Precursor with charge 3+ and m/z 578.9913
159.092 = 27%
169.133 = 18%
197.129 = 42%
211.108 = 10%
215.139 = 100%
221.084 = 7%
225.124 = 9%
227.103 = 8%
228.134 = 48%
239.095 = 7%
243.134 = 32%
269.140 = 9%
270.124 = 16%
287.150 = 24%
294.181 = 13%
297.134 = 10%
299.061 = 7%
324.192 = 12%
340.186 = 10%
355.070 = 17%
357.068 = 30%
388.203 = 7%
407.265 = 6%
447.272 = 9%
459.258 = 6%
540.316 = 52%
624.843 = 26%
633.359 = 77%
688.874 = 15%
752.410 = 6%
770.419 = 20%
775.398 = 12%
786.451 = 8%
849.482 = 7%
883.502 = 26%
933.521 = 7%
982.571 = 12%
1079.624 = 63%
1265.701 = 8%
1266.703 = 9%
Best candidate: EIVQWPVLHPELFK - confident
Modifications: none
Chemical formula: C85H127N19O20
Precursor error: +0.9 ppm
Share of listed intensity explained: 78%
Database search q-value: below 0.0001
Organism: Entamoeba histolytica
Measured neutral mass: 1733.952 Da
Order not fixed by the main ion series: E1-I2, V3-Q4, P10-E11, F13-K14
Peak labels: 294.181 = y2 | 407.265 = y3 | 633.359 = y5 | 770.419 = y6 | 883.502 = y7 | 982.571 = y8 | 1079.624 = y9 | 540.316 = y9(2+) | 1265.701 = y10 | 243.134 = b2 | 752.410 = y6-18 | 624.843 = y10-17(2+) | 688.874 = y11-17(2+) | 225.124 = b2-18 | 324.192 = b3-18 | 215.139 = a2 | 169.133 = int PV-28 | 197.129 = int PV | 227.103 = int PE | 228.134 = int VQ | 340.186 = int PEL | 447.272 = int PVLH | 159.092 = imm. W | 1266.703 = y10+i

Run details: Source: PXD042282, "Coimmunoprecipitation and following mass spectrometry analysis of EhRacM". The sample originates from Entamoeba histolytica HM-1:IMSS. Experimental condition: strain: HM-1:IMSS; material: trophozoites; genotype: HA-EhRacM overexpression; treatment: DSP crosslinking; medium: BIS medium; extract: anti-HA co-immunoprecipitation eluate. The protease used was trypsin. Mass spectrometer: Orbitrap Fusion Lumos.